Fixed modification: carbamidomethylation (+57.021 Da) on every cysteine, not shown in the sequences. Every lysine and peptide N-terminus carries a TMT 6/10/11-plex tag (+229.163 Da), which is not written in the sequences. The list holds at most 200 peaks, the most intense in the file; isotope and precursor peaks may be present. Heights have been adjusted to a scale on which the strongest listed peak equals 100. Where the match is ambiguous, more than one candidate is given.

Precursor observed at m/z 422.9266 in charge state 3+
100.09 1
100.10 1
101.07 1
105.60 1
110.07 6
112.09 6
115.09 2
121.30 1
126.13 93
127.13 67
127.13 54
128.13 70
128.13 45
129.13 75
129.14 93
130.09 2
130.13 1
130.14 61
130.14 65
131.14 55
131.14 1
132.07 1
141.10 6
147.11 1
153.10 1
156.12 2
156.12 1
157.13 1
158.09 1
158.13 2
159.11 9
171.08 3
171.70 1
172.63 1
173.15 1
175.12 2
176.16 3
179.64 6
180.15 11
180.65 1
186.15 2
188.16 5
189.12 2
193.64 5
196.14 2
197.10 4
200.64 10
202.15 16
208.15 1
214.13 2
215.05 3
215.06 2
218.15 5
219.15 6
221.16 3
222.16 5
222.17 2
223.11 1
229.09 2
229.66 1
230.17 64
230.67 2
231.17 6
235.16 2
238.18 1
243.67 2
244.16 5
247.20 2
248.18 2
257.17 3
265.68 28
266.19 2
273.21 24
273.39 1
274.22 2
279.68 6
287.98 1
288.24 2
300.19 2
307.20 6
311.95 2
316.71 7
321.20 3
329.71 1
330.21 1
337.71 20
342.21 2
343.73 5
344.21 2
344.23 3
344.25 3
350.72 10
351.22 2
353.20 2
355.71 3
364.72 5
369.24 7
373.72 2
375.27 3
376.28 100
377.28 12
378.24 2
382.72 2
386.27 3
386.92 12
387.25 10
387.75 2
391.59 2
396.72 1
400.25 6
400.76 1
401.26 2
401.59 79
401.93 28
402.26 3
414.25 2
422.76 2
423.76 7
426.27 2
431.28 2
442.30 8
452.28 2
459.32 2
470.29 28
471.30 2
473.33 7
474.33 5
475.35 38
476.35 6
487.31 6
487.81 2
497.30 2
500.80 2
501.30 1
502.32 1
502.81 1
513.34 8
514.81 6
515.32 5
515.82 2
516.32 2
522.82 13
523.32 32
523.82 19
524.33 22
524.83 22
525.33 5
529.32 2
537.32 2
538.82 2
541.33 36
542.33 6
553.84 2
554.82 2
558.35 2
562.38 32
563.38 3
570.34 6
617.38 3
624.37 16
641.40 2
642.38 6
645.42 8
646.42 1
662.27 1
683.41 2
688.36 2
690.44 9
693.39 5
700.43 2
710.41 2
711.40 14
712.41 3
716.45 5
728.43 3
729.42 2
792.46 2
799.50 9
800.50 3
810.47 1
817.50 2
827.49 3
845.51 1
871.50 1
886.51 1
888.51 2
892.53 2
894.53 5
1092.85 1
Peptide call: RTAM(ox)SVK (prob. 0.99)
Modified residues: oxidation on M4; Molecular formula: C48[13C]8H101N13[15N]2O15S; Calculated mass: 1265.7531 Da; Mass error: +3.8 ppm; Share of listed intensity explained: 65%; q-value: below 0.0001; Protein's organism: Mus musculus; Observed mass: 1265.758 Da; Order not shown by the fragments: none
Explained peaks:
- 376.28: y1
- 129.14: reporter
- 126.13: reporter
- 401.59: prec-CH4SO+++
- 129.13: reporter
- 128.13: reporter
- 127.13: reporter
- 130.14: reporter
- 230.17: cleaved tag
- 130.14: reporter
- 131.14: reporter
- 127.13: reporter
- 128.13: reporter
- 475.35: y2
- 541.33: b3-NH3
- 562.38: y3
- 401.93: prec-CH4SO+++ isotope
- 470.29: b2-NH3
- 377.28: y1 isotope
- 645.42: y4-CH4SO
- 112.09: imm R-NH3
- 279.68: b3++
- 476.35: y2 isotope
- 542.33: b3-NH3 isotope
- 231.17: cleaved tag isotope
- 193.64: b1++
- 244.16: b2++
- 716.45: y5-CH4SO
- 728.43: b5-CH4SO
- 402.26: prec-CH4SO+++ 2nd isotope
- 563.38: y3 isotope
- 386.27: b1
- 827.49: b6-CH4SO
- 817.50: y6-CH4SO
- 471.30: b2-NH3 isotope
- 558.35: b3
- 459.32: a2
- 641.40: b4-CH4SO
- 235.16: b2-H2O++
- 353.20: b4++
- 688.36: b4-NH3
- 229.66: y2-NH3++
- 130.13: reporter
- 646.42: y4-CH4SO isotope
- 396.72: b5++
- 131.14: reporter
- 238.18: y2++

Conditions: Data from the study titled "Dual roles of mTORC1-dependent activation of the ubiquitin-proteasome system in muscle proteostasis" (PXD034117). The origin of the sample is Mus musculus. Conditions of this sample: material: skeletal muscle. The sample was digested using trypsin. Source instrument: Q Exactive HF.